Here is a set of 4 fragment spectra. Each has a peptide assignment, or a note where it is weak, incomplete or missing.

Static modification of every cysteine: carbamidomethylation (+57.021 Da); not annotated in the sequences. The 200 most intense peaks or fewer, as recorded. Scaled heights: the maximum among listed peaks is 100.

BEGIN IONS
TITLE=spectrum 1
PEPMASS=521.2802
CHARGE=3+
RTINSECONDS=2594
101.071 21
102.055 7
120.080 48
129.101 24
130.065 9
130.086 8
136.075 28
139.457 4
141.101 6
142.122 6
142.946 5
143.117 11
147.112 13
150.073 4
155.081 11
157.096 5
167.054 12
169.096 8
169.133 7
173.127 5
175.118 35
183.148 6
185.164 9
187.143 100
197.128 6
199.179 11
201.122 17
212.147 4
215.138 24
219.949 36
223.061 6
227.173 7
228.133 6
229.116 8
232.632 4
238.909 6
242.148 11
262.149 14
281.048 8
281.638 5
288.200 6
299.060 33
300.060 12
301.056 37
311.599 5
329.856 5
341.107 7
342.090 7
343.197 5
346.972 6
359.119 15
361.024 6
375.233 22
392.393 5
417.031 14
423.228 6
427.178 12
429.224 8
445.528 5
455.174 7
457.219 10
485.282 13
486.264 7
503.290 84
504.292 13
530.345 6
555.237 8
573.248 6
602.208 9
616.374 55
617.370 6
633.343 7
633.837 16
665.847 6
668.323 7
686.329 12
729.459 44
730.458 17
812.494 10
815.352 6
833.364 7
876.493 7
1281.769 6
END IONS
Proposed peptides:
1. TIQN(+0.98)DIM(+15.99)LLQLSR | high
2. TIQ(+0.98)NDIM(+15.99)LLQLSR | very low
Calculated monoisotopic mass: 1560.8181 Da
Cleavages seen: 10 of 12
Fragment ions under the best match: y1+ at 175.118, y2+ at 262.149, y3+ at 375.233, y4+ at 503.290, y5+ at 616.374, y6+ at 729.459, y7+ at 876.493, b2+ at 215.138, b3+ at 343.197, b5+ at 573.248, b6+ at 686.329, b7+ at 833.364, y4-H2O+ at 485.282, y4-NH3+ at 486.264, y7-CH4SO+ at 812.494, b2-H2O+ at 197.128, b5-H2O+ at 555.237, b6-H2O+ at 668.323, b7-H2O+ at 815.352, a2+ at 187.143, internal-LS-CO at 173.127, internal-LL-CO at 199.179, internal-LS at 201.122, internal-LL at 227.173, internal-DI at 229.116, internal-IQ at 242.148, internal-QN(+0.98)D at 359.119, immonium Q at 101.071, y4+ iso1 at 504.292, y6+ iso1 at 730.458

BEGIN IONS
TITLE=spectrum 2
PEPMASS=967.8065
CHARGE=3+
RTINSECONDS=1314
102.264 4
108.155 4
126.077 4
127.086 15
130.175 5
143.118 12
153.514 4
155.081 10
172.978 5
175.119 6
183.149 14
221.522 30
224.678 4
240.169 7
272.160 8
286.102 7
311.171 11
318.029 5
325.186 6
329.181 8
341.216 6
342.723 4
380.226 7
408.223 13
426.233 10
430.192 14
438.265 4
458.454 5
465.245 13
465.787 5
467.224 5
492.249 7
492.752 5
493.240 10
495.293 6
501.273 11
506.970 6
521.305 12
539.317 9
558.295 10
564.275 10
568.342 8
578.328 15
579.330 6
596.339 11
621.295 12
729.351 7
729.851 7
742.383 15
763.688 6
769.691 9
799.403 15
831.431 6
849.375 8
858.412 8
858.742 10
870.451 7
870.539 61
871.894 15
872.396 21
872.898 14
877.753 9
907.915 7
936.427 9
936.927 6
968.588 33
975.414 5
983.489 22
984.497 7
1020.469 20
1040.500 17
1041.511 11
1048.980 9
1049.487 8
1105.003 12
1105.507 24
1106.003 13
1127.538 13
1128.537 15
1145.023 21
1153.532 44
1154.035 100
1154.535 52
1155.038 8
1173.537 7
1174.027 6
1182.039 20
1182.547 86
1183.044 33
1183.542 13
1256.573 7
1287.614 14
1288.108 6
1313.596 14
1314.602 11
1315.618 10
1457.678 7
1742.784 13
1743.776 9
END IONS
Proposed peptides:
1. GLTGPIGPP(+15.99)GP(+15.99)AGAP(+15.99)GDKGESGPSGP(+15.99)AGPTGAR | very low
Fragment ions: y1+ at 175.119, y5+ at 501.273, y6+ at 558.295, y8+ at 742.383, y9+ at 799.403, y11+ at 983.489, y11++ at 492.249, y12+ at 1040.500, y13+ at 1127.538, y13++ at 564.275, y14+ at 1256.573, y15+ at 1313.596, y25++ at 1105.003, y26++ at 1153.532, y27++ at 1182.039, b3+ at 272.160, b4+ at 329.181, b5+ at 426.233, b6+ at 539.317, b7+ at 596.339, y26-NH3++ at 1145.023, y27-NH3++ at 1173.537, b4-H2O+ at 311.171, b5-H2O+ at 408.223, b6-H2O+ at 521.305, b7-H2O+ at 578.328, a2+ at 143.118, a7+ at 568.342, internal-P(+15.99)GD at 286.102, internal-GPIG at 325.186, internal-DKGE at 430.192, y11++ iso1 at 492.752, b7-H2O+ iso1 at 579.330, y11+ iso1 at 984.497, y12+ iso1 at 1041.511, y25++ iso1 at 1105.507, y25++ iso2 at 1106.003, y13+ iso1 at 1128.537, y26++ iso1 at 1154.035, y26++ iso2 at 1154.535, y26++ iso3 at 1155.038, y15+ iso1 at 1314.602

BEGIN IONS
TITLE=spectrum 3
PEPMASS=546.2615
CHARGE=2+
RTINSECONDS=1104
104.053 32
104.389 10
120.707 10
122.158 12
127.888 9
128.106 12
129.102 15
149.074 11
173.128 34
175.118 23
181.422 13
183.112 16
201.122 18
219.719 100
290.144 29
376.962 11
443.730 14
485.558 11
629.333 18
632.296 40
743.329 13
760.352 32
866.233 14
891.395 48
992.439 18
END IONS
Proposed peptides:
1. VTMQNLN(+0.98)DR | high
2. VTMQN(+0.98)LNDR | very low
Calculated monoisotopic mass: 1090.5077 Da
Cleavages seen: 6 of 8
Fragment ions under the best match: y1+ at 175.118, y2+ at 290.144, y5+ at 632.296, y6+ at 760.352, y7+ at 891.395, y8+ at 992.439, b2+ at 201.122, y6-NH3+ at 743.329, b2-H2O+ at 183.112, a2+ at 173.128, immonium M at 104.053

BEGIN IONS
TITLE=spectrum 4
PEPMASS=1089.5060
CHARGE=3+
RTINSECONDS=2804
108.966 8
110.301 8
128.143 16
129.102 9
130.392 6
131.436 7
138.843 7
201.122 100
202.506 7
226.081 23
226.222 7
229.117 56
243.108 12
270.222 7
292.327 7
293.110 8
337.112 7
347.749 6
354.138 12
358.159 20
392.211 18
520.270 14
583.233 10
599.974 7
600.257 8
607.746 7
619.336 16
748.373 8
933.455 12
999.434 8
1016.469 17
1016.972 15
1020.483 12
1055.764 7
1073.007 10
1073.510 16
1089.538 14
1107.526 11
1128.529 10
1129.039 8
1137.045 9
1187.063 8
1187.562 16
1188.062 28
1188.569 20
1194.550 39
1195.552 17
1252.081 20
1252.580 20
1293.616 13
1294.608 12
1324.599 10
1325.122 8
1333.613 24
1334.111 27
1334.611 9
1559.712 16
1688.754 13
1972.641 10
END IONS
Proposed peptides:
1. DIENQYETQITQ(+0.98)IEHEVSSSGQEVQSSAK as its M+1 isotope | high
Calculated monoisotopic mass: 3264.4906 Da
Cleavages seen: 19 of 28
Fragment ions: y4+ at 392.211, y5+ at 520.270, y6+ at 619.336, y7+ at 748.373, y9+ at 933.455, y10+ at 1020.483, y11+ at 1107.526, y12+ at 1194.550, y13+ at 1293.616, y15+ at 1559.712, y16+ at 1688.754, y19++ at 1016.469, y20++ at 1073.007, y21++ at 1137.045, y22++ at 1187.562, y23++ at 1252.081, y24++ at 1333.613, b2+ at 229.117, b3+ at 358.159, b5+ at 600.257, y1-H2O+ at 129.102, y21-NH3++ at 1128.529, y24-H2O++ at 1324.599, b5-NH3+ at 583.233, a2+ at 201.122, internal-NQ at 243.108, internal-YE at 293.110, y19++ iso1 at 1016.972, y20++ iso1 at 1073.510, y21-NH3++ iso1 at 1129.039, y22++ iso1 at 1188.062, y22++ iso2 at 1188.569, y12+ iso1 at 1195.552, y23++ iso1 at 1252.580, y24++ iso1 at 1334.111, y24++ iso2 at 1334.611

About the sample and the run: Sample origin: Homo sapiens. Enzymatic digestion was performed using trypsin.